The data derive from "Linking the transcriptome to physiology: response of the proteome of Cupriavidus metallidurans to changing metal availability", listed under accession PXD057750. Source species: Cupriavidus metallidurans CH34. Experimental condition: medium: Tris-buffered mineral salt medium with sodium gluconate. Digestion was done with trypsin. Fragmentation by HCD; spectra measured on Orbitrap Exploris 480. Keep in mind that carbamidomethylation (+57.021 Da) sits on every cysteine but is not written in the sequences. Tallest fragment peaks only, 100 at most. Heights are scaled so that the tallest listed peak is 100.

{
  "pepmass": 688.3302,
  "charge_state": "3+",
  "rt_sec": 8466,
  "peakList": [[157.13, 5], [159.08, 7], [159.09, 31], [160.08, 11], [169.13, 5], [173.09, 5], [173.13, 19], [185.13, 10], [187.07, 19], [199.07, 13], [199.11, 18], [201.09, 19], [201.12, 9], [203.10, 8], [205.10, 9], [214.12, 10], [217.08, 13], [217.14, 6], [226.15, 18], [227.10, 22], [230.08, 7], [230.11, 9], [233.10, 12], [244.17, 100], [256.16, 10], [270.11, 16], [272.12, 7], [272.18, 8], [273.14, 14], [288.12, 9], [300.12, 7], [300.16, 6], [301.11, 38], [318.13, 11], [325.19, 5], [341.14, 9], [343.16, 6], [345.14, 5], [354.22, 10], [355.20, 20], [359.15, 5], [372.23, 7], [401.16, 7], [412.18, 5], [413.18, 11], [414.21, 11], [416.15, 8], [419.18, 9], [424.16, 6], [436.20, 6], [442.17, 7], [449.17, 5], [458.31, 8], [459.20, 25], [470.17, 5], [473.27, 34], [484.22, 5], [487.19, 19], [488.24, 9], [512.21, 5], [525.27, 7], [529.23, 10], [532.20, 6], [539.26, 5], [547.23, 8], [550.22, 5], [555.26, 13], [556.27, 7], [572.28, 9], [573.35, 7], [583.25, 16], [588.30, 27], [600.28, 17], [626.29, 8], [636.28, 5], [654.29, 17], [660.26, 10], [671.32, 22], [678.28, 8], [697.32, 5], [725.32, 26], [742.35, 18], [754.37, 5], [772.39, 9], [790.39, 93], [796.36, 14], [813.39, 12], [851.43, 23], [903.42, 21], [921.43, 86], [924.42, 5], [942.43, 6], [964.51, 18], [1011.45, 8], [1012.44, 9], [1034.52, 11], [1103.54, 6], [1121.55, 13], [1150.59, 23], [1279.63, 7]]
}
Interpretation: ADNWLAAAESIMTTDTQPK (confident)
Chemical formula: C88H139N23O32S
Theoretical neutral mass: 2061.9677 Da
Bonds covered: 15 of 18
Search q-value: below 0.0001
From protein: Arginine biosynthesis bifunctional protein ArgJ (argJ, Q1LIN7)
Protein positions: 144-162
Organism: Cupriavidus metallidurans
Precursor neutral mass: 2061.969 Da
Fragment assignments: 157.13 -> internal LA-28; 159.08 -> a2; 159.09 -> imm(W); 173.09 -> internal AE-28; 173.13 -> internal SI-28; 185.13 -> internal LA; 187.07 -> b2; 199.07 -> internal ES-18; 201.09 -> internal AE; 201.12 -> internal SI; 203.10 -> internal TT; 205.10 -> internal MT-28; 214.12 -> internal AAA; 217.08 -> internal ES; 226.15 -> y2-18; 230.08 -> internal DN; 233.10 -> internal MT; 244.17 -> y2; 256.16 -> internal LAA; 270.11 -> internal AES-18; 272.12 -> internal AAE; 288.12 -> internal AES; 300.12 -> internal TTD-18; 301.11 -> b3; 318.13 -> internal TTD; 343.16 -> internal AAAE; 345.14 -> internal DTQ; 354.22 -> y3-18; 355.20 -> y3-17; 359.15 -> internal AAES; 372.23 -> y3; 414.21 -> internal NWL; 416.15 -> internal DNW; 419.18 -> internal TTDT; 449.17 -> internal MTTD; 459.20 -> a4; 470.17 -> b4-17; 473.27 -> y4; 487.19 -> b4; 572.28 -> a5; 583.25 -> b5-17; 588.30 -> y5; 600.28 -> b5; 654.29 -> b6-17; 671.32 -> b6; 725.32 -> b7-17; 742.35 -> b7; 772.39 -> y7-18; 790.39 -> y7; 796.36 -> b8-17; 813.39 -> b8; 903.42 -> y8-18; 921.43 -> y8; 924.42 -> b9-18; 942.43 -> b9; 1011.45 -> b10-18; 1012.44 -> b10-17; 1034.52 -> y9; 1103.54 -> y10-18; 1121.55 -> y10